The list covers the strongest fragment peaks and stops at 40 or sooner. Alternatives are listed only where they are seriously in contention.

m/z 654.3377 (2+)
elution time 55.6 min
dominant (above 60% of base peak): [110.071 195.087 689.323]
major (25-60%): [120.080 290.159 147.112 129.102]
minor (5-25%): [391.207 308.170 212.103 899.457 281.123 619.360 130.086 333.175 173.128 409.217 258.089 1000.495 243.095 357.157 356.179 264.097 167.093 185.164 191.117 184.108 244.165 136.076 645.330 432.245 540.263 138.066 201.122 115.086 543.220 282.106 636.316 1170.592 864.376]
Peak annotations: 110.071 immonium H, 129.102 y1-H2O, 130.086 y1-NH3, 147.112 y1, 167.093 a2, 195.087 b2, 258.089 internal-PC(cam), 290.159 b3-H2O, 308.170 b3, 333.175 y3, 357.157 internal-PC(cam)V, 391.207 b4-H2O, 409.217 b4, 432.245 y4, 543.220 internal-PC(cam)VGE, 619.360 b6, 645.330 parent-H2O++, 689.323 y6, 899.457 y8, 1000.495 y9
Possible identities:
  HGLTPIPC(cam)VGEK - 99%
Chemical formula: C57H94N16O17S
Bond coverage: 7 of 11
Residues whose order the peaks leave open: H1-G2, P5-I6, P7-C8, G10-E11

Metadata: The proteins were cleaved with trypsin. Instrument: Q Exactive, HCD.